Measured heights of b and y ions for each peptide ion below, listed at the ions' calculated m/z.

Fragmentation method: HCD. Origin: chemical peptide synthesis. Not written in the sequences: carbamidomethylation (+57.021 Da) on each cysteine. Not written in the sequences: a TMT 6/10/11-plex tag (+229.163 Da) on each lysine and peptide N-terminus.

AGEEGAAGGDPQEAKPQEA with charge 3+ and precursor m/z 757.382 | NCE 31
301.207 / 2.0 = b1
347.156 / 3.0 = y3
444.209 / 62.0 = y4
487.271 / 4.0 = b3
613.833 / 34.0 = y9(2+)
616.314 / 5.0 = b4
673.335 / 8.0 = b5
744.373 / 22.0 = b6
801.467 / 17.0 = y5
815.410 / 13.0 = b7
872.504 / 17.0 = y6
913.968 / 100.0 = b15(2+)
929.453 / 7.0 = b9
1001.547 / 12.0 = y7
1044.479 / 73.0 = b10
1129.605 / 3.0 = y8
1226.658 / 7.0 = y9
1269.591 / 1.0 = b12
1398.633 / 2.0 = b13
1469.671 / 2.0 = b14

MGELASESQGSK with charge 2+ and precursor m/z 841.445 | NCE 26
361.211 / 74.0 = b1
376.276 / 56.0 = y1
418.232 / 20.0 = b2
463.308 / 30.0 = y2
520.329 / 65.0 = y3
547.275 / 100.0 = b3
648.388 / 31.0 = y4
660.359 / 78.0 = b4
661.344 / 14.0 = y11(2+)
731.396 / 84.0 = b5
735.420 / 95.0 = y5
818.428 / 42.0 = b6
864.462 / 84.0 = y6
947.471 / 64.0 = b7
951.494 / 93.0 = y7
1022.532 / 73.0 = y8
1034.503 / 22.0 = b8
1135.616 / 61.0 = y9
1162.561 / 30.0 = b9
1219.583 / 15.0 = b10
1264.658 / 11.0 = y10
1306.615 / 21.0 = b11
1321.680 / 63.0 = y11

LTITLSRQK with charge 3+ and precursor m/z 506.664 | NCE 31
343.254 / 37.5 = b1
376.276 / 75.0 = y1
444.302 / 25.0 = b2
481.303 / 12.5 = y6(2+)
504.334 / 87.5 = y2
507.829 / 75.0 = b7(2+)
537.845 / 25.0 = y7(2+)
557.386 / 50.0 = b3
571.858 / 25.0 = b8(2+)
588.369 / 100.0 = y8(2+)
658.434 / 100.0 = b4
771.518 / 37.5 = b5
858.550 / 12.5 = b6

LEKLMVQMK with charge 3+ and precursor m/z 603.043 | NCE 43
343.254 / 59.0 = b1
376.276 / 100.0 = y1
415.281 / 36.0 = b3(2+)
471.823 / 43.0 = b4(2+)
472.297 / 32.0 = b2
507.316 / 38.0 = y2
537.343 / 53.0 = b5(2+)
586.878 / 19.0 = b6(2+)
635.375 / 29.0 = y3
650.907 / 20.0 = b7(2+)
668.416 / 7.0 = y7(2+)
732.938 / 7.0 = y8(2+)
734.443 / 25.0 = y4
829.555 / 9.0 = b3
865.484 / 12.0 = y5
942.639 / 6.0 = b4
978.568 / 7.0 = y6
1073.679 / 4.0 = b5